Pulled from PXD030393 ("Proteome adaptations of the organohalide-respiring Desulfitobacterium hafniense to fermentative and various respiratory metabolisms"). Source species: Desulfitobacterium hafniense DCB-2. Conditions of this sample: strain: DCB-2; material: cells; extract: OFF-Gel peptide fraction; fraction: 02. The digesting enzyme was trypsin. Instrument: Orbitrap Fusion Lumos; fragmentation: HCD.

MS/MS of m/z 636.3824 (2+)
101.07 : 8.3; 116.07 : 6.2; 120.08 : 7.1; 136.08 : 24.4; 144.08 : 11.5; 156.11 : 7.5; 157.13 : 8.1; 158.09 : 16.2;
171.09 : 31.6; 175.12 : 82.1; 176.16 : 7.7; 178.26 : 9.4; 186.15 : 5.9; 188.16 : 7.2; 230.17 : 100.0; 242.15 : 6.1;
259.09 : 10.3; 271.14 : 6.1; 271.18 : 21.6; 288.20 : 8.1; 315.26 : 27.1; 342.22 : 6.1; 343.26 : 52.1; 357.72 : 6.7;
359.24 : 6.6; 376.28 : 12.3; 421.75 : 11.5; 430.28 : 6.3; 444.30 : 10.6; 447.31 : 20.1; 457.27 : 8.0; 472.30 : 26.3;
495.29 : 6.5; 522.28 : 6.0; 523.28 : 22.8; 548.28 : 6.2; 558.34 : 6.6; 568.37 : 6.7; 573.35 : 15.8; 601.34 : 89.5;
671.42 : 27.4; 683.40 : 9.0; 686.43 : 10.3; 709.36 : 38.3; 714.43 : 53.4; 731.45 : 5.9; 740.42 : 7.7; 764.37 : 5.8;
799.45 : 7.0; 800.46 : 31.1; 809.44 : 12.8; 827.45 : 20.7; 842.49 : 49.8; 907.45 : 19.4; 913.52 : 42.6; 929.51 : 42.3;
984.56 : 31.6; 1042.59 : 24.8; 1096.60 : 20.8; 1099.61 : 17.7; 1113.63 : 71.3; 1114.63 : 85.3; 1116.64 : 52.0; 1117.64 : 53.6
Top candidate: (+229.16)-LEEIQAALR
ID confidence: 99%
PTMs: a TMT 6/10/11-plex tag on the N-terminus | Molecular formula: C53[13C]4H99N14[15N]O17 | Theoretical neutral mass: 1270.7448 Da | Mass error: +4.3 ppm | Matched intensity: 54% | Bonds covered: 8 of 8 | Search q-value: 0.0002 | Precursor neutral mass: 1270.750 Da | Order not fixed by the main ion series: none
Matched peaks: 175.12: y1+; 288.20: y2+; 359.24: y3+; 430.28: y4+; 558.34: y5+; 671.42: y6+; 800.46: y7+; 929.51: y8+; 343.26: b1+; 472.30: b2+; 601.34: b3+; 714.43: b4+; 842.49: b5+; 913.52: b6+; 984.56: b7+; 158.09: y1-NH3+; 271.18: y2-NH3+; 342.22: y3-NH3+; 315.26: a1+; 444.30: a2+; 573.35: a3+; 686.43: a4+; 242.15: int(IQ); 259.09: int(EE); 271.14: int(QAA); 101.07: immonium Q; 230.17: whole tag